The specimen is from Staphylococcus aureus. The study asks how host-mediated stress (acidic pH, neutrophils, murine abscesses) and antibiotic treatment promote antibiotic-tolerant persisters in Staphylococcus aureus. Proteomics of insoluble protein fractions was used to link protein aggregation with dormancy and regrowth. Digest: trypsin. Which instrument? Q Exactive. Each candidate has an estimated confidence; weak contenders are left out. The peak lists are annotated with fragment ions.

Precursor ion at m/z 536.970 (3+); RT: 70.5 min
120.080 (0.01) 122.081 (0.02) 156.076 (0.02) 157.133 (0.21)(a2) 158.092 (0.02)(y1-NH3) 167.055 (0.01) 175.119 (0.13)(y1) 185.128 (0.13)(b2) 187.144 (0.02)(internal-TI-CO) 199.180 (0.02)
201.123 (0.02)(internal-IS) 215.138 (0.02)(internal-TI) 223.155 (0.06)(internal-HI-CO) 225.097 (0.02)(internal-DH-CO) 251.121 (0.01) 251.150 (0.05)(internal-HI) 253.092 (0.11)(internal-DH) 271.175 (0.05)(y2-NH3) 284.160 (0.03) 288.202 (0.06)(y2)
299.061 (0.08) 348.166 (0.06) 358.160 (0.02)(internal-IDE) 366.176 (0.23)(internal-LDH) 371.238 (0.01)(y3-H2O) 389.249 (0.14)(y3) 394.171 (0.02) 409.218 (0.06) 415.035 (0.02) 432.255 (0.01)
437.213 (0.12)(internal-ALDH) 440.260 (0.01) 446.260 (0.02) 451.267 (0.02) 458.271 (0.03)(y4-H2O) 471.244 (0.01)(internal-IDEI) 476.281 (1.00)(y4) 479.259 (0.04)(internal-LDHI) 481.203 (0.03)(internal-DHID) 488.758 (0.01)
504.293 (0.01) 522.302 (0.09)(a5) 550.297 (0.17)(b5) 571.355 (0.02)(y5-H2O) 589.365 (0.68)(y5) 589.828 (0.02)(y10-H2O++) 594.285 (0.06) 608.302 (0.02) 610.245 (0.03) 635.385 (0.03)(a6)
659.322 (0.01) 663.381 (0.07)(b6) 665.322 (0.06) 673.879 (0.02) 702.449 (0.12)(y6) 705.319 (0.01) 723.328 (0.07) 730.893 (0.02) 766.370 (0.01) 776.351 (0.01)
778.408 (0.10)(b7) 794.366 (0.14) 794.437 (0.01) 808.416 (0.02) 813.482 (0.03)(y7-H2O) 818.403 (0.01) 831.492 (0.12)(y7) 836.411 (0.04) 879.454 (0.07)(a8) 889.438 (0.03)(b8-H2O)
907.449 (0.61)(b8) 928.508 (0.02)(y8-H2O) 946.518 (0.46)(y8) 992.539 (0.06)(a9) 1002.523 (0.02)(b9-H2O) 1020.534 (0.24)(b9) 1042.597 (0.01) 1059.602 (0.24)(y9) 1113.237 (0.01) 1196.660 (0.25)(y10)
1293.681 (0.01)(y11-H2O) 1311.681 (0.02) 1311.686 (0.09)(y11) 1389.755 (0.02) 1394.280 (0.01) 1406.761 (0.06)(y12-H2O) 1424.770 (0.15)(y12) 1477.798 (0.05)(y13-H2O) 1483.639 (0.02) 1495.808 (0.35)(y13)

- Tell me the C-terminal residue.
  That is arginine (R).

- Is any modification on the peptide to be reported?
  No, none to report.

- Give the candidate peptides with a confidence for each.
  IALDHIDEIISTIR 0.99

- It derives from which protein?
  DNA gyrase subunit A (gyrA, P20831), residues 386 to 399 (shared; other genes: 3).

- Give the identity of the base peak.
  At m/z 476.281 the ion is y4, which denotes the last 4 residues (STIR), charge 1+.